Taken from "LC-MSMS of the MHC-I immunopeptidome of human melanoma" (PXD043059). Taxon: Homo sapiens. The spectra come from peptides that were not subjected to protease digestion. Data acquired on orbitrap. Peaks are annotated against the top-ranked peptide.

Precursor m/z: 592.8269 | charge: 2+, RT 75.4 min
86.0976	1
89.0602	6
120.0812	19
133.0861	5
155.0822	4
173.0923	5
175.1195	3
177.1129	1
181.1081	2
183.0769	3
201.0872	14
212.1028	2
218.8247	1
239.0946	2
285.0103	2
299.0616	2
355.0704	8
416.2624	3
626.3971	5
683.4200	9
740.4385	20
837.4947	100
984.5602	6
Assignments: 86.0976 = L/I immonium; 120.0812 = F immonium; 155.0822 = PG internal; 173.0923 = a2; 175.1195 = y1; 183.0769 = b2-H2O; 201.0872 = b2; 212.1028 = PGG internal; 416.2624 = y4; 626.3971 = y6; 683.4200 = y7; 740.4385 = y8; 837.4947 = y9; 984.5602 = y10
Rank 1: EAFPGGPLGALR
P(correct): 99%
Monoisotopic mass: 1183.6350 Da | Error: +3.6 ppm | Explained intensity: 87% | Backbone bonds with an ion: 7 of 11 | Taxon: Homo sapiens | Neutral mass: 1183.639 Da | Order taken from the database: E1-A2, P7-L8, G9-L11